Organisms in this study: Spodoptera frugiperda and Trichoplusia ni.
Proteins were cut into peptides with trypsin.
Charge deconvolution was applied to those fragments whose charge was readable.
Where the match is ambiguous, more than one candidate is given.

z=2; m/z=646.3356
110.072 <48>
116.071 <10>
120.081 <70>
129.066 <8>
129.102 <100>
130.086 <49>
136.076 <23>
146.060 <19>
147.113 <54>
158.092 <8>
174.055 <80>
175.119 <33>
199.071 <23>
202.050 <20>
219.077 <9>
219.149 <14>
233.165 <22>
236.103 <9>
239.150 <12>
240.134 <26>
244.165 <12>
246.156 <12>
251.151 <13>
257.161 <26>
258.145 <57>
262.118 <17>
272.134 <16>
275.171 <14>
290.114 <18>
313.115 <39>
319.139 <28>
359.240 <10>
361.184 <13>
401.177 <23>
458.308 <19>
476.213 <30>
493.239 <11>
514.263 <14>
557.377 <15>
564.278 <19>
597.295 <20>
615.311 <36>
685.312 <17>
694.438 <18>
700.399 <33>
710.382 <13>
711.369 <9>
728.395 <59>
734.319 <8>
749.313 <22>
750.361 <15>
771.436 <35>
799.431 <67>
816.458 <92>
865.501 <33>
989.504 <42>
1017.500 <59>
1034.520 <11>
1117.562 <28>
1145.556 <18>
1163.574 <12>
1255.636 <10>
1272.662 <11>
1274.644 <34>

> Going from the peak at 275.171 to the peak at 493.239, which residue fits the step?
The gap amounts to 218.068; the matching residue is tryptophan (W) with dioxidation at residue mass 218.069.

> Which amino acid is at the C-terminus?
The residue is lysine (K).

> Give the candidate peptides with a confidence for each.
RDEITLAW[Dioxidation]QK [highly likely]

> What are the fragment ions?
y1-H2O (129.102) | y1-NH3 (130.086) | y1 (147.113) | y2-H2O (257.161) | y2-NH3 (258.145) | b2 (272.134) | y2 (275.171) | b3 (401.177) | y3-NH3 (476.213) | y3 (493.239) | b4 (514.263) | y4 (564.278) | b5-H2O (597.295) | b5 (615.311) | a6 (700.399) | b6-H2O (710.382) | b6-NH3 (711.369) | b6 (728.395) | a7 (771.436) | b7 (799.431) | a8 (989.504) | b8 (1017.500) | y9-H2O (1117.562) | b9 (1145.556)

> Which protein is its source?
Spectrin alpha chain isoform X1 (LOC118262349, A0A9R0DVP7, Spodoptera frugiperda), residues 340 to 349 (shared; other genes: 1).

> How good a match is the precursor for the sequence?
The m/z calculates to 646.3357, so the error is -0.1 ppm.

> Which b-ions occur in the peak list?
b2, b3, b4, b5, b6, b7, b8 and b9.

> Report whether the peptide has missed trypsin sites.
Number missed: 1, directly after R1.